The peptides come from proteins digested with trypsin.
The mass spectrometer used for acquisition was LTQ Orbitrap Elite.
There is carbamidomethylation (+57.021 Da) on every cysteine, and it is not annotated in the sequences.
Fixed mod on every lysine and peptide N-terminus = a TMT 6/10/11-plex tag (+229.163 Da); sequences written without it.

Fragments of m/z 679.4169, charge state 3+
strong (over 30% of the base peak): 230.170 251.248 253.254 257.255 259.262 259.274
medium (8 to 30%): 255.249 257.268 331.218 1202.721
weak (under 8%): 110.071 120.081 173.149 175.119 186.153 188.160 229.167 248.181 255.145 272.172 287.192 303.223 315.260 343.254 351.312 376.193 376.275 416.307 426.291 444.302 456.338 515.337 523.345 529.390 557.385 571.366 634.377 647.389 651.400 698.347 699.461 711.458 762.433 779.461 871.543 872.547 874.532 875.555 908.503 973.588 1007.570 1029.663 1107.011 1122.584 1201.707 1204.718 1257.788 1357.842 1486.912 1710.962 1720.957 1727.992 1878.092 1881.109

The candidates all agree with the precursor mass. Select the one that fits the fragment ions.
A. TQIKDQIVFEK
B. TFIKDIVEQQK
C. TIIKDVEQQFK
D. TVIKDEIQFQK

Candidate C.

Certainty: almost certain, 99%
Matched peaks:
376.275: y1
523.345: y2
651.400: y3
779.461: y4
908.503: y5
1007.570: y6
331.218: b1
444.302: b2
557.385: b3
1029.663: b5
515.337: b5²⁺
1257.788: b7
634.377: y3-NH3
762.433: y4-NH3
426.291: b2-H2O
303.223: a1
416.307: a2
529.390: a3
120.081: imm F
230.170: cleaved tag